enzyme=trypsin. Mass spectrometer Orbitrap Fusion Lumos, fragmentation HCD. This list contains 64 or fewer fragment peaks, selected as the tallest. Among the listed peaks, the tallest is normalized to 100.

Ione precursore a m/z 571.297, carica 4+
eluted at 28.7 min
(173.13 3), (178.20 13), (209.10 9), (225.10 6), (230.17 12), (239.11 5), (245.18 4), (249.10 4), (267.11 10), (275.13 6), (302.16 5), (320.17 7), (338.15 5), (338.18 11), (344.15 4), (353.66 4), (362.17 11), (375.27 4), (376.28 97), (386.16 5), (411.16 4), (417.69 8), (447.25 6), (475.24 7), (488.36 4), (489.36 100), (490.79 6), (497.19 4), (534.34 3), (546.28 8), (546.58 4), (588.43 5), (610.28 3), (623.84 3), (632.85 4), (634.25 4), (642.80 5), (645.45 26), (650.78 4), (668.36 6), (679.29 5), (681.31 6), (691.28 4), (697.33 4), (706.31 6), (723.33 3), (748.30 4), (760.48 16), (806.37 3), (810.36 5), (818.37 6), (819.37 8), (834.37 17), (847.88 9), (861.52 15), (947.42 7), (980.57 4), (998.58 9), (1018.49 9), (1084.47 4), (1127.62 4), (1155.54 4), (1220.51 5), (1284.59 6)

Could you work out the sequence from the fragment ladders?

The precursor ion (m/z 571.297, charge 4+) has a neutral mass of 2281.159 Da.

y series (read from the C-terminus; start 19.018, water plus a proton):
y1 376.28: +357.26 = K(+229.16)
y2 489.36: +113.08 = L/I
y3 588.43: +99.07 = V
y4 645.45: +57.02 = G
y5 760.48: +115.03 = D
y6 861.52: +101.04 = T
y7 998.58: +137.06 = H
y8 1127.62: +129.04 = E
Final y -> MH+: 1154.55 = residues not identified by this step

b ladder, starting at 1.007 for a proton, read from the N-terminus:
b(n) 338.18: +337.17 = residues not identified by this step
b(n) 475.24: +137.06 = H
b(n) 546.28: +71.04 = A
b(n) 706.31: +160.03 = C(+57.02)
b(n) 834.37: +128.06 = Q
b(n) 1018.49: +184.12 = perhaps A + L/I (order unknown)
b(n) 1155.54: +137.05 = H
b(n) 1284.59: +129.05 = E

Sequence with mass gaps: [337.17]HAC(+57.02)Q[184.12]HEHTDGVLK(+229.16). L is written for L/I.

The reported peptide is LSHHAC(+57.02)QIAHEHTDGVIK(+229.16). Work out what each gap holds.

337.17 = LSH (calculated 337.175)
184.12 = IA (calculated 184.121)
Peptide mass: 2281.159 Da (calculated).

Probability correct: 99%
Fragment annotation:
mz,ion
173.13,a2
209.10,HA internal
225.10,SH internal
230.17,cleaved tag
239.11,HT internal
245.18,y2^2+
249.10,HE-H2O internal
267.11,HE internal
275.13,HH internal
320.17,b3-H2O
338.15,AHE internal
338.18,b3
353.66,b6^2+
376.28,y1
411.16,HTDG internal
417.69,b7^2+
447.25,a4
475.24,b4
489.36,y2
490.79,y7-H2O^2+
497.19,HAC(+57.02)Q internal
546.28,b5
546.58,b14^3+
588.43,y3
623.84,y9-H2O^2+
632.85,y9^2+
642.80,b11^2+
645.45,y4
668.36,y10^2+
706.31,b6
760.48,y5
806.37,a7
810.36,b14-H2O^2+
819.37,b14^2+
834.37,b7
847.88,b15^2+
861.52,y6
980.57,y7-H2O
998.58,y7
1018.49,b9
1127.62,y8
1155.54,b10
1284.59,b11